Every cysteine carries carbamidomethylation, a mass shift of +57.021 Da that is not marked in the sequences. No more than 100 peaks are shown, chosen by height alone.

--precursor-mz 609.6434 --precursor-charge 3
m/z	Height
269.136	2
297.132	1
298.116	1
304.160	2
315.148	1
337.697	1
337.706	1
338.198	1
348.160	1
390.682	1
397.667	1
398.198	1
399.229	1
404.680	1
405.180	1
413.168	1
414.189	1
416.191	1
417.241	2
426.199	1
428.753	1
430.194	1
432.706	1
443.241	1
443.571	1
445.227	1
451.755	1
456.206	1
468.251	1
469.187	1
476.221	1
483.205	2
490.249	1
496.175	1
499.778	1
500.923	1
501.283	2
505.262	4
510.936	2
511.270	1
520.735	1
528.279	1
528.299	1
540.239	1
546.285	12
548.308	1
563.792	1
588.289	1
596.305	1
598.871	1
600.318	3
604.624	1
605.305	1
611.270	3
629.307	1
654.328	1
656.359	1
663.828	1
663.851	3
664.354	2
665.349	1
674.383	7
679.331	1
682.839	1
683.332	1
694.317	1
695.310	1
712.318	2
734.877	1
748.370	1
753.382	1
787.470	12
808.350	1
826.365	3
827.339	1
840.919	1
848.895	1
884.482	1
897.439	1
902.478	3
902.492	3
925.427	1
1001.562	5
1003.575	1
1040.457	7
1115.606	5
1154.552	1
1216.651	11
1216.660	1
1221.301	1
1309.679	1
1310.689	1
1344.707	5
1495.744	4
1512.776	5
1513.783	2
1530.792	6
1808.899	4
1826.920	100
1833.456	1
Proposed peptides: unidentified

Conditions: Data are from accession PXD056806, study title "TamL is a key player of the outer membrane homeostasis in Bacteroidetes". The sample originates from Flavobacterium johnsoniae. Experimental condition: medium: CYE medium. Digestion protease: trypsin. Mass spectrometer: timsTOF Pro.